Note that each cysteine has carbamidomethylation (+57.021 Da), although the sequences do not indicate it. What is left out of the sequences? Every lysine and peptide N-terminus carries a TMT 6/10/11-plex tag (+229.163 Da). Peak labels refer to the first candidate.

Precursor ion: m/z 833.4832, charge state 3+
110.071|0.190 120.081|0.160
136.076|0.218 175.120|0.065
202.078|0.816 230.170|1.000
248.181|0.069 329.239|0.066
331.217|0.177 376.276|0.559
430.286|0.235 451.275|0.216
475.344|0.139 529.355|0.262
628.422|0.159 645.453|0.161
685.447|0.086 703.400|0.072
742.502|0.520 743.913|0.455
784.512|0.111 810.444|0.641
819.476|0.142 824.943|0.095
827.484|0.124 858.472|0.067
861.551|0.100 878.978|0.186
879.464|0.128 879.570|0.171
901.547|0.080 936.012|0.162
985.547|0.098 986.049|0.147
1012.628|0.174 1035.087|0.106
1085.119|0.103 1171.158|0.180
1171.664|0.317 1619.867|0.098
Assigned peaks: 110.071 (immonium H); 230.170 (cleaved tag); 331.217 (b1+); 376.276 (y1+); 430.286 (b2+); 475.344 (y2+); 529.355 (b3+); 628.422 (b4+); 645.453 (y4+); 685.447 (b5+); 742.502 (y5+); 743.913 (y12++); 784.512 (b6+); 827.484 (precursor-H2O+++); 878.978 (b15++); 879.570 (y6+); 936.012 (y16++); 985.547 (y17++); 986.049 (y17++ M+1); 1012.628 (b8+); 1035.087 (y18++); 1619.867 (b14+)
Match: TVVVGVLDSGVQVDHPGLVK, carrying a sodium ion in place of a proton (+21.982 Da) at an undetermined site
Reliability: high
Neutral mass: 2497.428 Da

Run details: The material is from Chryseobacterium sp. P567. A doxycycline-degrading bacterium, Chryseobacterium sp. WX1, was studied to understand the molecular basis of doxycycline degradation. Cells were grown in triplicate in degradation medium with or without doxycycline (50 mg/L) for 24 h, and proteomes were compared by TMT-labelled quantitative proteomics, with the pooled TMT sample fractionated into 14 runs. Sample details: strain: WX1; material: cells; time: 24 h; medium: doxycycline degradation medium. The protein sample was treated with trypsin for digestion. Tandem mass spectra were obtained on Orbitrap Exploris 480 by means of HCD fragmentation.